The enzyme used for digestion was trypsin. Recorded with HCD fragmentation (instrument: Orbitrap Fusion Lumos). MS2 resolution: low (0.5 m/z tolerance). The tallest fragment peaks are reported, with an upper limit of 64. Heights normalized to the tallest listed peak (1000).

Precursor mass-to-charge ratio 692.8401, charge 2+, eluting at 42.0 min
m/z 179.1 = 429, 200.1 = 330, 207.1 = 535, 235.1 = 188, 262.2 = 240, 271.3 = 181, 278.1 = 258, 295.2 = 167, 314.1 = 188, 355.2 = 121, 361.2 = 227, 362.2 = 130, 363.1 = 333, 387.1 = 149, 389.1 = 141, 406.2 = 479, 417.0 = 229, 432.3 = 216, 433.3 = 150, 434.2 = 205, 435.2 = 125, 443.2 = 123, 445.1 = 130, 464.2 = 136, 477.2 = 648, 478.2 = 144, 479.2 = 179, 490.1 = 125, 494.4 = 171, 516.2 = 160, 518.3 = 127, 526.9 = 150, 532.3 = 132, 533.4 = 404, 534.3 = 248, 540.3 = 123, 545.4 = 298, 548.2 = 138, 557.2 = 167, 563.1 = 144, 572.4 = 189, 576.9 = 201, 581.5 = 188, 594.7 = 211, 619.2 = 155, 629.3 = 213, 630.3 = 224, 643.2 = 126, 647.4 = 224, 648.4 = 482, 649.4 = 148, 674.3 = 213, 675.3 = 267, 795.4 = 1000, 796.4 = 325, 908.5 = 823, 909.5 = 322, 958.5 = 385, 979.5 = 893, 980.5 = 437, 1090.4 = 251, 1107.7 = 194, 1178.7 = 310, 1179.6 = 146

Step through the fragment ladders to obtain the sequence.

The precursor appears at m/z 692.8401 with charge 2+; its neutral mass is 1383.666 Da.

y ions, from the C-terminus, starting at water plus a proton (19.018):
y2 262.2: +243.2 = a gap consistent with D + K/Q, or E + N, or G + W, or R + S
y3 361.2: +99.0 = V
y4 432.3: +71.1 = A
y5 533.4: +101.1 = T
y6 648.4: +115.0 = D
y7 795.4: +147.0 = F
y8 908.5: +113.1 = L/I
y9 979.5: +71.0 = A
y11 1178.7: +199.2 = a gap consistent with A + K/Q
Step from the last y ion to MH+: 206.0 = possibly C + C

b fragments, read from the N-terminus, starting with one proton (1.007):
b ion 207.1: +206.1 = possibly C + C
b ion 278.1: +71.0 = A
b ion 406.2: +128.1 = K/Q
b ion 477.2: +71.0 = A

So far the sequence reads <gap 206.1>A(K/Q)ALFDTAV<gap 243.2>, with masses in place of the unread parts. L is written for L/I.

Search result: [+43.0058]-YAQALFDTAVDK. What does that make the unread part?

The gap of 206.1 is [+43.0058]-Y, calculated 206.069.
The gap of 243.2 is DK, calculated 243.122.
The peptide's calculated mass is 1383.667 Da.

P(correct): 90%
Assignments:
- 179.1: a_1+
- 207.1: b_1+
- 262.2: y_2+
- 278.1: b_2+
- 361.2: y_3+
- 389.1: b_3-NH3+
- 406.2: b_3+
- 432.3: y_4+
- 477.2: b_4+
- 478.2: b_4+ M+1
- 533.4: y_5+
- 572.4: b_5-H2O+
- 630.3: y_6-H2O+
- 648.4: y_6+
- 649.4: y_6+ M+1
- 795.4: y_7+
- 796.4: y_7+ M+1
- 908.5: y_8+
- 909.5: y_8+ M+1
- 979.5: y_9+
- 980.5: y_9+ M+1
- 1178.7: y_11+
- 1179.6: y_11+ M+1